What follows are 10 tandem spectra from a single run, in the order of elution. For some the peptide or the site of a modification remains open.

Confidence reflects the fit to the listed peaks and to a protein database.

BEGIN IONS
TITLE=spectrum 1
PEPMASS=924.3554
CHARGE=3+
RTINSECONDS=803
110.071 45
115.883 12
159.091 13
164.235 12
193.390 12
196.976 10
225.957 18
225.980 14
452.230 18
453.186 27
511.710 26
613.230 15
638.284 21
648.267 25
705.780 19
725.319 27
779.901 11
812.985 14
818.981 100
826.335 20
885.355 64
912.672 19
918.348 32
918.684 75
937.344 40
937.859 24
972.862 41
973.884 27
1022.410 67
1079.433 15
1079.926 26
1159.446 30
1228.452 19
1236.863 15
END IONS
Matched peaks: 452.230 [y3 +NYR]; 638.284 [y5 +GE]; 725.319 [y6 +S]; 885.355 [y7 +C(cam)]; 1022.410 [y8 +H]; 511.710 [y8²⁺]; 648.267 [y10²⁺ +C(cam)I]; 705.780 [y11²⁺ +D]; 937.344 [y15²⁺]; 972.862 [y16²⁺ +A]; 1079.433 [y18²⁺ +NV]; 1159.446 [y19²⁺ +C(cam)]; 818.981 [y20³⁺ +H]; 453.186 [b3 +WEH]; 613.230 [b4 +C(cam)]; 826.335 [b6 +NV]; 1228.452 [b10-NH3]; 918.348 [p-NH3³⁺]; 110.071 [imm H]; 159.091 [imm W]; 918.684 [p-NH3³⁺ iso1]; 1079.926 [y18²⁺ iso1]
Proposed peptide: WEHC(cam)NVASC(cam)TDDC(cam)IHC(cam)SGENYR via the M+1 peak
P(correct): 0.99
Molecular formula: C110H160N36O41S4
Share of listed intensity explained: 80%
Order not shown by the fragments: W1-E2, N5-V6, S8-D11, C13-I14, G18-E19, N20-R22

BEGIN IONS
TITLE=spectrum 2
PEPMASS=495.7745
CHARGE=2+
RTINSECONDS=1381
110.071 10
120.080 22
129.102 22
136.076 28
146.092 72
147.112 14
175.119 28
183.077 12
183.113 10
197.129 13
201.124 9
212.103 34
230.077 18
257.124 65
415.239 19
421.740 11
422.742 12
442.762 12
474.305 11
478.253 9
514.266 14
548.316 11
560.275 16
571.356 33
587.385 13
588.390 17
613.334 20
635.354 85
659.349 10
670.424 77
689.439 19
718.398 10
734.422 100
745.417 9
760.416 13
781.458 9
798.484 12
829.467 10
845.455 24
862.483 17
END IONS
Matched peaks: 175.119 [y1 +R]; 548.316 [y4 +LM(ox)I]; 635.354 [y5 +S]; 734.422 [y6 +V]; 862.483 [y7 +Q]; 257.124 [b2 +(cam)-AQ]; 571.356 [y5-CH4SO]; 670.424 [y6-CH4SO]; 798.484 [y7-CH4SO]; 845.455 [y7-NH3]; 422.742 [y7-H2O²⁺]
Proposed peptide: (cam)-AQVSLM(ox)IR
P(correct): 0.90
Molecular formula: C41H75N13O13S
Share of listed intensity explained: 49%
Order not shown by the fragments: L5-I7

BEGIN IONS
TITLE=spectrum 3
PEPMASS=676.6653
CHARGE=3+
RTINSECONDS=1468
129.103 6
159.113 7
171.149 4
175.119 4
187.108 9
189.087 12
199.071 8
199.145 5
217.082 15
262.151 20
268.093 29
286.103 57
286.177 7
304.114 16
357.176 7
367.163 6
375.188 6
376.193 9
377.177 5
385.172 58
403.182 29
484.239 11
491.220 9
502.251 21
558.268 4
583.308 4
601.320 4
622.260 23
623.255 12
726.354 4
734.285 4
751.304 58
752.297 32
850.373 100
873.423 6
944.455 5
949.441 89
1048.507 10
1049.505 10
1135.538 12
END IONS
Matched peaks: 175.119 [y1 +R]; 873.423 [y7]; 944.455 [y8 +A]; 558.268 [b4]; 726.354 [b6 +PA]
Proposed peptide: KWENPAQQTAGLDHFER via the M+1 peak
P(correct): 0.75

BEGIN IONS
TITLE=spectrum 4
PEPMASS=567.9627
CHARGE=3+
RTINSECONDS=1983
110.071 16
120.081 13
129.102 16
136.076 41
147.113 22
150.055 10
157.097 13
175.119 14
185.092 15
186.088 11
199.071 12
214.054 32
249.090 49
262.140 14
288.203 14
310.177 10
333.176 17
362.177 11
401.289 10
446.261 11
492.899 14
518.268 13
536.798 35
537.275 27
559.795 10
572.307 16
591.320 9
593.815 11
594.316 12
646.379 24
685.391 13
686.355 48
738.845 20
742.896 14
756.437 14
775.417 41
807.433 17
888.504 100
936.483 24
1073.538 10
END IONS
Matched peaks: 175.119 [y1 +R]; 288.203 [y2 +I]; 401.289 [y3 +I]; 807.433 [y7]; 936.483 [y8 +E]; 1073.538 [y9 +H]; 537.275 [y9²⁺]; 593.815 [y10²⁺ +L]; 686.355 [y12²⁺ +GQ]; 742.896 [y13²⁺ +L]; 199.071 [b2-H2O]; 110.071 [imm H]; 136.076 [imm Y]; 594.316 [y10²⁺ iso1]
Proposed peptide: ESLGQLHEGDAYIIR via the M+1 peak
P(correct): 0.99
Molecular formula: C74H117N21O25
Share of listed intensity explained: 33%
Order not shown by the fragments: E1-S2, G4-Q5, G9-Y12

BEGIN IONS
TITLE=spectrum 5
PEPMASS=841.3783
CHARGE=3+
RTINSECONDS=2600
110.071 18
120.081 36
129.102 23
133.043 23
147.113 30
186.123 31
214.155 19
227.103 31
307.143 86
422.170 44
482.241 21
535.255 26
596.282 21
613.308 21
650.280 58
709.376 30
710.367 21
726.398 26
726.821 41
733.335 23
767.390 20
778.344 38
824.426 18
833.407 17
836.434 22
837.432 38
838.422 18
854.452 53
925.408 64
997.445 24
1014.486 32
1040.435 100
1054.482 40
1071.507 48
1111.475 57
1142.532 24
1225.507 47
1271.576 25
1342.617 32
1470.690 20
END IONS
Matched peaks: 147.113 [y1 +K]; 307.143 [y2 +C(cam)]; 422.170 [y3 +D]; 535.255 [y4 +L]; 650.280 [y5 +D]; 778.344 [y6 +Q]; 925.408 [y7 +F]; 1040.435 [y8 +D]; 1111.475 [y9 +A]; 1225.507 [y10 +N]; 613.308 [b5]; 726.398 [b6 +L]; 854.452 [b7 +Q]; 1014.486 [b8 +C(cam)]; 1071.507 [b9 +G]; 129.102 [y1-H2O]; 596.282 [b5-NH3]; 836.434 [b7-H2O]; 837.432 [b7-NH3]; 1054.482 [b9-NH3]; 733.335 [b13-NH3²⁺]; 214.155 [a2]; 227.103 [int. PE]; 110.071 [imm H]; 120.081 [imm F]; 133.043 [imm C(cam)]
Proposed peptide: QLSHFLQC(cam)GPENADFQDLDC(cam)K
P(correct): 0.99
Molecular formula: C107H160N30O37S2
Share of listed intensity explained: 75%
Order not shown by the fragments: Q1-F5, P10-E11

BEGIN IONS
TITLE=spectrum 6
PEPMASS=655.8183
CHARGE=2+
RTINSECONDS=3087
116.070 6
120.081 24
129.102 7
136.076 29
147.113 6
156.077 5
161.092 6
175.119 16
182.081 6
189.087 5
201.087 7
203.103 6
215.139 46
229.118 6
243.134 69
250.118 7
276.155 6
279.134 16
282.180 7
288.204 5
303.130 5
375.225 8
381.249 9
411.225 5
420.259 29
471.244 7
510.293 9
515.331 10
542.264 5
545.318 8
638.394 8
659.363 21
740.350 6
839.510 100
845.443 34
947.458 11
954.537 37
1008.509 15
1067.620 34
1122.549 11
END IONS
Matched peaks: 175.119 [y1 +R]; 288.204 [y2 +I]; 545.318 [y4 +AW]; 659.363 [y5 +N]; 845.443 [y6 +W]; 1008.509 [y7 +Y]; 1122.549 [y8 +N]; 189.087 [b2 +ST]; 303.130 [b3 +N]; 161.092 [a2]; 136.076 [imm Y]
Proposed peptide: STNYWNAWIR
P(correct): 0.99
Molecular formula: C61H83N17O16
Share of listed intensity explained: 24%
Protein match: Ig-like domain-containing protein (F2P81_014865, A0A6A4SJ04)
Location: 49-58
Order not shown by the fragments: S1-T2, A7-W8

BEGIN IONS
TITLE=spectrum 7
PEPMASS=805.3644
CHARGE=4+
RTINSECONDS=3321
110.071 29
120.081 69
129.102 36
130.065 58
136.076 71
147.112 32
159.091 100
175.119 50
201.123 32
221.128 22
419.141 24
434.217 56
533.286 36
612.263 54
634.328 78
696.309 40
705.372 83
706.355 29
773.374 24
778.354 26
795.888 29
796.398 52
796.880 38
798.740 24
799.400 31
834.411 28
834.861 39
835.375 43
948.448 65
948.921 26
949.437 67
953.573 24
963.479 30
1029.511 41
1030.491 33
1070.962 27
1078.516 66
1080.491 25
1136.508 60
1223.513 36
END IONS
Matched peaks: 175.119 [y1 +R]; 434.217 [y3 +VC(cam)]; 533.286 [y4 +V]; 634.328 [y5 +T]; 705.372 [y6 +A]; 834.411 [y7 +E]; 948.448 [y8 +N]; 949.437 [y16²⁺]; 1223.513 [b10]; 612.263 [b10²⁺]; 696.309 [b12²⁺ +PA]; 834.861 [b14²⁺ +YN]; 201.123 [a2]; 110.071 [imm H]; 120.081 [imm F]; 136.076 [imm Y]; 159.091 [imm W]
Proposed peptide: VEFHHGDQWSPAYNLNWGMNEATVVC(cam)R via the M+1 peak
P(correct): 0.55
Competing matches: VEFHHGDQWSPAYNLN(deam)WGMNEATVVC(cam)R (confidence 0.30)
Either deamidation, or the instrument picked a heavier isotope.

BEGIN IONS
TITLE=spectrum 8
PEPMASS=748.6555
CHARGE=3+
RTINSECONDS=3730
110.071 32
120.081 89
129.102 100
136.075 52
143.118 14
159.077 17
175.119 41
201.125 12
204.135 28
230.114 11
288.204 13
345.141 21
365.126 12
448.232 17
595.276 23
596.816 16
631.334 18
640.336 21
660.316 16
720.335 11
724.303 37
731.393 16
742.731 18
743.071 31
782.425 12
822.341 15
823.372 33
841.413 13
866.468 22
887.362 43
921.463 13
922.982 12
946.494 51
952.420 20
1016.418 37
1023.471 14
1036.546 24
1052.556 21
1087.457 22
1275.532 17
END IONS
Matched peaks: 175.119 [y1 +R]; 288.204 [y2 +L]; 448.232 [y3 +C(cam)]; 595.276 [y4 +M(ox)]; 724.303 [y5 +E]; 887.362 [y6 +Y]; 1016.418 [y7 +E]; 1087.457 [y8 +A]; 1275.532 [y10 +ST]; 159.077 [b2 +TG]; 230.114 [b3 +A]; 345.141 [b4 +D]; 822.341 [b8]; 660.316 [y5-CH4SO]; 823.372 [y6-CH4SO]; 952.420 [y7-CH4SO]; 365.126 [int. C(cam)GF]; 120.081 [imm F]; 136.075 [imm Y]
Proposed peptide: TGADIC(cam)GFFSTAEYEM(ox)C(cam)LR
P(correct): 0.99
Molecular formula: C95H142N24O33S3
Share of listed intensity explained: 52%
Order not shown by the fragments: T1-G2, I5-F8, S10-T11

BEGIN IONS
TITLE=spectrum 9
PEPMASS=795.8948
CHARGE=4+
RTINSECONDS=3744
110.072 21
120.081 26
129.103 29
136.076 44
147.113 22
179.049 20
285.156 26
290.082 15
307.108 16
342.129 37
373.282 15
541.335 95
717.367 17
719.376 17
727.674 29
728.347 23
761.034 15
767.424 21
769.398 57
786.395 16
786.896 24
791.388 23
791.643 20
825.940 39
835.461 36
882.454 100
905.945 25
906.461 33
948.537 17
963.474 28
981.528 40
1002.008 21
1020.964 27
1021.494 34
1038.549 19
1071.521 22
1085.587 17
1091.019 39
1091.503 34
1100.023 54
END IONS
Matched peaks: 147.113 [y1 +K]; 373.282 [y3 +LL]; 835.461 [y7]; 948.537 [y8 +I]; 1085.587 [y9 +H]; 769.398 [y13²⁺]; 825.940 [y14²⁺ +L]; 905.945 [y15²⁺ +C(cam)]; 963.474 [y16²⁺ +D]; 1020.964 [y17²⁺ +D]; 1071.521 [y18²⁺ +T]; 1100.023 [y19²⁺ +G]; 541.335 [b5]; 767.424 [b7 +PE]; 882.454 [b8 +D]; 981.528 [b9 +V]; 1038.549 [b10 +G]; 129.103 [y1-H2O]; 1091.019 [y19-H2O²⁺]; 1091.503 [y19-NH3²⁺]; 791.388 [p-NH3⁴⁺]; 342.129 [int. PED]; 110.072 [imm H]; 136.076 [imm Y]; 791.643 [p-NH3⁴⁺ iso1]
Proposed peptide: KGELLPEDVGTDDC(cam)LTSYTHIYSPDLLK via the M+1 peak
P(correct): 0.99
Molecular formula: C140H219N33O49S
Share of listed intensity explained: 73%
Order not shown by the fragments: K1-L5, P6-E7, T16-T19, Y22-D25

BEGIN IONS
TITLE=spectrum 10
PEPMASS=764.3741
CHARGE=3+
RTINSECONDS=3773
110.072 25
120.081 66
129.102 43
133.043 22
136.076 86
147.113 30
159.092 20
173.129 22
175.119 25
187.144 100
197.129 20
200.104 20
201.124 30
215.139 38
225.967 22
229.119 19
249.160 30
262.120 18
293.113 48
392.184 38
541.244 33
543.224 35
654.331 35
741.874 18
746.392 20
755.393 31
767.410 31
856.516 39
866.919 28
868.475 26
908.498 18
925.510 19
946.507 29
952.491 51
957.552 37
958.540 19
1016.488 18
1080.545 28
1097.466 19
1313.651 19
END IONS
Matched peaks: 147.113 [y1 +K]; 541.244 [y4 +AC(cam)Y]; 654.331 [y5 +L]; 767.410 [y6 +I]; 952.491 [y8 +GQ]; 1080.545 [y9 +Q]; 293.113 [b2 +YE]; 392.184 [b3 +V]; 1097.466 [b9]; 129.102 [y1-H2O]; 543.224 [int. PVC(cam)AD]; 133.043 [imm C(cam)]; 136.076 [imm Y]
Proposed peptide: YEVYPVC(cam)ADIQGQILAC(cam)YK via the M+1 peak
P(correct): 0.90
Molecular formula: C103H156N24O31S2
Share of listed intensity explained: 39%
Order not shown by the fragments: Y1-E2, Y4-D9, G12-Q13, A16-Y18

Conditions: Sample source (organism): Scophthalmus maximus. Sample details: material: liver lipid droplets; time: 48 hours post-injection; treatment: PBS injection (control). Enzymatic digestion was performed using trypsin. The instrument in this experiment was Q Exactive HF; ions were fragmented by HCD.